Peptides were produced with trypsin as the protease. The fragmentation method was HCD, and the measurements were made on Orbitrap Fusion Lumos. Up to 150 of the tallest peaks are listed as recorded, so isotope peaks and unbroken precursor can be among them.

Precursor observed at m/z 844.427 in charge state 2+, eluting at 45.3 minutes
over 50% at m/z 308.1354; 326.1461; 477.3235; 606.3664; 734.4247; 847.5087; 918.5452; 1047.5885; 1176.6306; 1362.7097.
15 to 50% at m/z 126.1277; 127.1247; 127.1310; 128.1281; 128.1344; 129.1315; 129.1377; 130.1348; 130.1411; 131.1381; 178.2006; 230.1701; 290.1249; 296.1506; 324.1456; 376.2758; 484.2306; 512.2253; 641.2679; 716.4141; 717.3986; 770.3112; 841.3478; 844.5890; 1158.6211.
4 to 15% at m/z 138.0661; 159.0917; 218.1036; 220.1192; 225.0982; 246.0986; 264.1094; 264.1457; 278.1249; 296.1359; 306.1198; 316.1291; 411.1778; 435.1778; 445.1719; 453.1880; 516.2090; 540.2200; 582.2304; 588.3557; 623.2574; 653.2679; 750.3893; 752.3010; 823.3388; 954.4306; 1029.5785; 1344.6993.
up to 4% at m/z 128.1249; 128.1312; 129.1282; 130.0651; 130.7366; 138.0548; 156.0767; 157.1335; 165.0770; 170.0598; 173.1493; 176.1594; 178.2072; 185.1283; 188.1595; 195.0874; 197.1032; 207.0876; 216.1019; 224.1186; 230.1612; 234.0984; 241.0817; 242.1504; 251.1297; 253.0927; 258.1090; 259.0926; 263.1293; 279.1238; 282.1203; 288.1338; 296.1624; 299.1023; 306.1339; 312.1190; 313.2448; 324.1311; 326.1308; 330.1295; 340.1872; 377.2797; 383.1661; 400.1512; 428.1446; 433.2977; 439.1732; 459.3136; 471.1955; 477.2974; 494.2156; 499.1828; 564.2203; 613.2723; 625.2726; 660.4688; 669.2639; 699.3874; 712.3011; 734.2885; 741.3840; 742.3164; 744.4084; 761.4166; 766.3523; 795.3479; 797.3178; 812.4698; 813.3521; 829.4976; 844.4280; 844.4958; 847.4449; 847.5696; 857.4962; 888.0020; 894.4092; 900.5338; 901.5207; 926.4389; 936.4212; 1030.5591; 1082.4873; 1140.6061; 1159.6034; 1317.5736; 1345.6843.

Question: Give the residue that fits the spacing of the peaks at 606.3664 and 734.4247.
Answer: The residue mass of glutamine (Q) is 128.0586, which matches the gap of 128.0583.

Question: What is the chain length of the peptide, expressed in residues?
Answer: 12 residues in total.

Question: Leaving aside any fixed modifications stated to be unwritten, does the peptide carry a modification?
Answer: Yes, as follows: a TMT 6/10/11-plex tag on K12.

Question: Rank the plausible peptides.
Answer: TSHWEEAIQETK(tmt)
Confidence in the match: 99%

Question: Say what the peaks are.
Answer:
reporter ion: 126.13
reporter ion: 127.12
reporter ion: 127.13
reporter ion: 128.12
reporter ion: 128.13
reporter ion: 128.13
reporter ion: 128.13
reporter ion: 129.13
reporter ion: 129.13
reporter ion: 129.14
reporter ion: 130.13
reporter ion: 130.14
reporter ion: 131.14
int AI-CO: 157.13
immonium W: 159.09
int AI: 185.13
int SH-CO: 197.10
int SH-H2O: 207.09
int SH: 225.10
intact tag: 230.17
int EE-H2O: 241.08
int IQ: 242.15
int QE: 258.11
int EE: 259.09
int WE-CO: 288.13
int HW-CO: 296.15
b3-H2O: 308.14
int EEA-H2O: 312.12
int WE: 316.13
int HW: 324.15
b3: 326.15
int EEA: 330.13
y1: 376.28
y1 isotope: 377.28
int SHW: 411.18
int HWE-H2O: 435.18
int WEE: 445.17
int HWE: 453.19
y2-H2O: 459.31
y2: 477.32
a4: 484.23
b4-H2O: 494.22
b4: 512.23
int WEEA: 516.21
int SHWE: 540.22
int HWEE: 582.23
y3-H2O: 588.36
y3: 606.37
a5: 613.27
b5-H2O: 623.26
b5: 641.27
y4-H2O: 716.41
y4-NH3: 717.40
y4: 734.42
y10-H2O^2: 741.38
a6: 742.32
y10^2: 750.39
b6-H2O: 752.30
b6: 770.31
a7: 813.35
b7-H2O: 823.34
y5-H2O: 829.50
b7: 841.35
p^2: 844.43
y5: 847.51
y6-H2O: 900.53
y6-NH3: 901.52
y6: 918.55
a8: 926.44
b8-H2O: 936.42
b8: 954.43
y7-H2O: 1029.58
y7-NH3: 1030.56
y7: 1047.59
b9: 1082.49
y8-H2O: 1158.62
y8-NH3: 1159.60
y8: 1176.63
y9-H2O: 1344.70
y9-NH3: 1345.68
y9: 1362.71